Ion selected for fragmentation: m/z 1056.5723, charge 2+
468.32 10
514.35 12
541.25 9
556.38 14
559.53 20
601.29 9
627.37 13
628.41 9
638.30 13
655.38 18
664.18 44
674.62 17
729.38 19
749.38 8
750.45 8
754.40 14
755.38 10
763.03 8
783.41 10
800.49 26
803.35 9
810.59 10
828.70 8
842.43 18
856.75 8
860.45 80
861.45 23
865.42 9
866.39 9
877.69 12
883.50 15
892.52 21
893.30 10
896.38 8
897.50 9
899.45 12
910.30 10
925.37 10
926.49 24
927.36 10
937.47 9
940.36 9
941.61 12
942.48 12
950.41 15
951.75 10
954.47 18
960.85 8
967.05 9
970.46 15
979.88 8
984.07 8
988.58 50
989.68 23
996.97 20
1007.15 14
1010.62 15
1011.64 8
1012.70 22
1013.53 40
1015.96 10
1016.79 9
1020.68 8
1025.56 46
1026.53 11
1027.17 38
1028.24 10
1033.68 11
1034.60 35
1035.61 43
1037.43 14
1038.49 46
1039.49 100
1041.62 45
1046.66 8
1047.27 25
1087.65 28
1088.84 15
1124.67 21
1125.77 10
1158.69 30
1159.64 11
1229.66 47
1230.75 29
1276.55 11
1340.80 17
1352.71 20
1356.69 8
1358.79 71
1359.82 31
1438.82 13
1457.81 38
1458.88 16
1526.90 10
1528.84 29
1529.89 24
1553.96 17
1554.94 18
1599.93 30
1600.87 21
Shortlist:
- VNDAIAAVEAAVKGEDVEAIK: 0.99
Chemical formula: C91H154N24O33; Theoretical neutral mass: 2111.1110 Da; Backbone bonds with an ion: 15 of 20; From protein: Chaperone protein DnaK (dnaK, A0A1E7YMD0); Protein positions: 564-584; Residues whose order the peaks leave open: N2-D3, V17-K21
Marked peaks: 556.38 is a6 | 559.53 is y5 | 627.37 is a7 | 638.30 is b7-NH3 | 655.38 is b7 | 754.40 is b8 | 800.49 is y16^2 | 803.35 is y7 | 842.43 is y8-H2O | 856.75 is y17^2 | 860.45 is y8 | 861.45 is y8 M+1 | 865.42 is b9-H2O | 866.39 is b9-NH3 | 883.50 is b9 | 892.52 is y18^2 | 937.47 is b10-NH3 | 954.47 is b10 | 988.58 is y9 | 989.68 is y9 M+1 | 1007.15 is y20^2 | 1025.56 is b11 | 1026.53 is b11 M+1 | 1087.65 is y10 | 1088.84 is y10 M+1 | 1124.67 is b12 | 1125.77 is b12 M+1 | 1158.69 is y11 | 1159.64 is y11 M+1 | 1229.66 is y12 | 1230.75 is y12 M+1 | 1358.79 is y13 | 1359.82 is y13 M+1 | 1438.82 is b15 | 1457.81 is y14 | 1458.88 is y14 M+1 | 1528.84 is y15 | 1529.89 is y15 M+1 | 1599.93 is y16 | 1600.87 is y16 M+1

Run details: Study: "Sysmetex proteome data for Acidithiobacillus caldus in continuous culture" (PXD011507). The sample under study is from Acidithiobacillus caldus. Acetone-precipitated proteins dissolved in urea/thiourea, reduced with DTT, alkylated with iodoacetamide, digested with LysC then trypsin, desalted on STAGE tips; nano-LC with a 180 min gradient, Orbitrap MS/MS, positive mode, data-dependent acquisition. Conditions of this sample: strain: DSM 8584; genome: GCF_000175575.2; setting: axenic continuous culture, 38 °C; medium: Mackintosh basal salt medium with 5 mM potassium tetrathionate, pH 2.0. Protease: trypsin. The mass spectrometer used was LTQ Orbitrap Elite, with CID as the fragmentation method. Fragment masses are of low resolution, good to about 0.5 m/z.